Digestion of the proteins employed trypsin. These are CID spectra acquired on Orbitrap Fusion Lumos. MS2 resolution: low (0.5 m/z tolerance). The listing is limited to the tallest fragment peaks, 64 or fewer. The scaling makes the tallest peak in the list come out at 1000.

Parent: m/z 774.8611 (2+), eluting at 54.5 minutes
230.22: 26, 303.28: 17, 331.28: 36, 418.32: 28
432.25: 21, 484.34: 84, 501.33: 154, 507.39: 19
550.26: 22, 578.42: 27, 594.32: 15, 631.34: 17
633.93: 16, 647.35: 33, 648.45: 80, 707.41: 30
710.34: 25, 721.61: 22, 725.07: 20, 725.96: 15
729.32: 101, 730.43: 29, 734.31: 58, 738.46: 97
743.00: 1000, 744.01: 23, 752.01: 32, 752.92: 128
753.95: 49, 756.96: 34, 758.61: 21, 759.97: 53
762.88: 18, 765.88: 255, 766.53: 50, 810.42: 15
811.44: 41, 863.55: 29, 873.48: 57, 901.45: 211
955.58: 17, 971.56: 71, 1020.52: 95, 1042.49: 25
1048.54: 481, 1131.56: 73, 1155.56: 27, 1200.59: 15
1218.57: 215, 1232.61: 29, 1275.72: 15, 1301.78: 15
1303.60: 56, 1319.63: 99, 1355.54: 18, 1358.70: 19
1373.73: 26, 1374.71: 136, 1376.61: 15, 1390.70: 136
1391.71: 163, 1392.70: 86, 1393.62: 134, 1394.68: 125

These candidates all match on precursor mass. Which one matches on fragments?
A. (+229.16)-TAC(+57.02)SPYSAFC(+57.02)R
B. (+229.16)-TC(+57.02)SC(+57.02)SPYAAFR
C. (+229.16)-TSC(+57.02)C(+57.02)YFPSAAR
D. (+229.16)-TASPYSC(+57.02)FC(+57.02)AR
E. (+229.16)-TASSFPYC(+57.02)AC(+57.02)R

Chosen: C ((+229.16)-TSC(+57.02)C(+57.02)YFPSAAR). Matched b and y ions stand at 3 for A, 7 for B, 15 for C, 4 for D and 4 for E.

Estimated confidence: secure
Peak annotations:
* 501.33 = y5
* 648.45 = y6
* 811.44 = y7
* 971.56 = y8
* 1131.56 = y9
* 1218.57 = y10
* 331.28 = b1
* 418.32 = b2
* 578.42 = b3
* 738.46 = b4
* 901.45 = b5
* 1048.54 = b6
* 1232.61 = b8
* 1303.60 = b9
* 1374.71 = b10
* 484.34 = y5-NH3
* 1200.59 = y10-H2O
* 303.28 = a1
* 550.26 = a3
* 710.34 = a4
* 873.48 = a5
* 1020.52 = a6
* 765.88 = parent-H2O++